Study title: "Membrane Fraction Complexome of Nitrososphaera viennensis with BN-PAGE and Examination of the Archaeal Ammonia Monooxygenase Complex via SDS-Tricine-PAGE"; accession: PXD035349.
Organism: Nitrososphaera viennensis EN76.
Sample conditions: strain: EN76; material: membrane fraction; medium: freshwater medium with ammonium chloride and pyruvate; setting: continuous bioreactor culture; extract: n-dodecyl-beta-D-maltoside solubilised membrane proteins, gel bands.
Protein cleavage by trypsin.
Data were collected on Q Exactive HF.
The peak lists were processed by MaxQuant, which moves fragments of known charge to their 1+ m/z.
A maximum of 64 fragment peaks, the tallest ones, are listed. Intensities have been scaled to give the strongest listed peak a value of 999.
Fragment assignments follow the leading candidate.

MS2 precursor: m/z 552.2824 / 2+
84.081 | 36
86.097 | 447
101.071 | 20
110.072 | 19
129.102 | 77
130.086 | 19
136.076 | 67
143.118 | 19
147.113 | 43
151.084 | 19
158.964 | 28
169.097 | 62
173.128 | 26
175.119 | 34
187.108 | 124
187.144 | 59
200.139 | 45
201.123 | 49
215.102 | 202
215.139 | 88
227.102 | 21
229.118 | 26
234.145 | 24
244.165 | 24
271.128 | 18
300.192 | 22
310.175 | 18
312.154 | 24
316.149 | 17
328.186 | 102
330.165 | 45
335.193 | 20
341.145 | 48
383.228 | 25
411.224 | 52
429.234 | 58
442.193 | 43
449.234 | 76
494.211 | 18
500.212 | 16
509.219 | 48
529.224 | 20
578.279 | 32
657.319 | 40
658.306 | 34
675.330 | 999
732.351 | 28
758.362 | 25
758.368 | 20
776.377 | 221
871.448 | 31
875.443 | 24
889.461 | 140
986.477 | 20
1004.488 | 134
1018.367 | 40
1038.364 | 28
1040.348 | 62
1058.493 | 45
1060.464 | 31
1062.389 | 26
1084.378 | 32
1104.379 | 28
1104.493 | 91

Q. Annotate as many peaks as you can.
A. 147.11 is y1 +K, 234.15 is y2 +S, 335.19 is y3 +T, 449.23 is y4 +N, 578.28 is y5 +E, 675.33 is y6 +P, 776.38 is y7 +T, 889.46 is y8 +L, 1004.49 is y9 +D, 215.10 is b2 +VD, 328.19 is b3 +L, 429.23 is b4 +T, 129.10 is y1-H2O, 130.09 is y1-NH3, 657.32 is y6-H2O, 658.31 is y6-NH3, 758.37 is y7-H2O, 871.45 is y8-H2O, 986.48 is y9-H2O, 310.18 is b3-H2O, 411.22 is b4-H2O, 187.11 is a2, 300.19 is a3, 187.14 is internal LT-CO, 201.12 is internal DL-CO, 215.14 is internal LT, 227.10 is internal PE, 229.12 is internal DL, 312.15 is internal DLT-H2O, 330.17 is internal DLT, 341.15 is internal PEN, 442.19 is internal TPEN, 529.22 is internal PENTS, 84.08 is imm. K-NH3, 86.10 is imm. L/I

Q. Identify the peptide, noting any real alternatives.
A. VDLTPENTSK
Probability: 99%